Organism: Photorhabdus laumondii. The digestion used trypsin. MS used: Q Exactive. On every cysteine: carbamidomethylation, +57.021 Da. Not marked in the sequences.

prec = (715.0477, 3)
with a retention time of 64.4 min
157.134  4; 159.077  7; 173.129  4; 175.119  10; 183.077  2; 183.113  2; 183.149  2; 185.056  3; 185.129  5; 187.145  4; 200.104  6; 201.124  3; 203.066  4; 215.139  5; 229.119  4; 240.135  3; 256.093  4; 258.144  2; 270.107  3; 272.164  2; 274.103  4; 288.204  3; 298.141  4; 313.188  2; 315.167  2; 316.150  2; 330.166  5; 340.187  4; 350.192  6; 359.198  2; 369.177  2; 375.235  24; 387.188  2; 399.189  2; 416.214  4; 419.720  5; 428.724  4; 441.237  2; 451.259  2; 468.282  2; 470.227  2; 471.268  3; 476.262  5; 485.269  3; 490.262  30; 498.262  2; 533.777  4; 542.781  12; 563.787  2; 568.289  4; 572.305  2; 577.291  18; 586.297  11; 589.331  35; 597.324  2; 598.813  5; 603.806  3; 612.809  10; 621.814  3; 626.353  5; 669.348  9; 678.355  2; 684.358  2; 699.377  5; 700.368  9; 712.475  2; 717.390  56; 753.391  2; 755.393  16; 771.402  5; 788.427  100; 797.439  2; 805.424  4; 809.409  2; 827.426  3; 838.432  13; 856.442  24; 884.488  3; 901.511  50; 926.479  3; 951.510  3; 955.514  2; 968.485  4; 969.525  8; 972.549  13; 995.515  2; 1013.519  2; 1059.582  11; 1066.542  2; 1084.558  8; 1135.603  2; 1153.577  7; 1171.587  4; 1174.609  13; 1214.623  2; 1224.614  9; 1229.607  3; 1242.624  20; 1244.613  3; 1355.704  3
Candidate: ASEKPLETLDSALAQVDSLR
Est. probability: 99%
Other possibilities: none
PTMs: none | Molecular formula: C91H155N25O34 | Theoretical neutral mass: 2142.1168 Da | Share of listed intensity explained: 90% | Bonds covered: 16 of 19 | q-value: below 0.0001 | Protein: Flagellin (GPY51_04415, A0A6L9JN54) | Protein's organism: Photorhabdus laumondii | Precursor neutral mass: 2142.121 Da
Peak assignments:
157.13	int(AL-CO)
159.08	b2
175.12	y1
185.06	int(DS-H2O)
185.13	int(AL)
187.15	int(TL-CO)
200.10	int(AQ)
203.07	int(DS)
215.14	int(TL)
229.12	int(LD)
240.14	int(EK-H2O)
256.09	int(DSA-H2O)
258.14	int(EK)
270.11	b3-H2O
272.16	int(SAL)
274.10	int(DSA)
288.20	y2
298.14	int(LDS-H2O)
313.19	int(LAQ)
316.15	int(LDS)
330.17	int(TLD)
340.19	int(PLE)
350.19	y6-H2O^2+
359.20	y6^2+
375.24	y3
387.19	int(LDSA)
399.19	b4-NH3
416.21	b4
419.72	b8-H2O^2+
428.72	b8^2+
441.24	int(PLET)
451.26	y8^2+
468.28	int(EKPL)
476.26	b9-H2O^2+
485.27	b9^2+
490.26	y4
533.78	b10-H2O^2+
542.78	b10^2+
572.31	y5-NH3
577.29	b11-H2O^2+
586.30	b11^2+
589.33	y5
612.81	b12-H2O^2+
621.81	b12^2+
626.35	b6
669.35	b13-H2O^2+
678.36	b13^2+
699.38	y6-H2O
700.37	y6-NH3
717.39	y6
755.39	b7
771.40	y7-NH3
788.43	y7
838.43	b8-H2O
856.44	b8
884.49	y8-NH3
901.51	y8
951.51	b9-H2O
955.51	y9-NH3
969.53	b9
972.55	y9
1059.58	y10
1066.54	b10-H2O
1084.56	b10
1153.58	b11-H2O
1171.59	b11
1174.61	y11
1214.62	a12
1224.61	b12-H2O
1242.62	b12
1355.70	b13
Probable co-eluting peptide: SINFYTEVLGMR [z=2] - b2 201.12, b3 315.17, y7 805.42, y8 968.49, y10 1229.61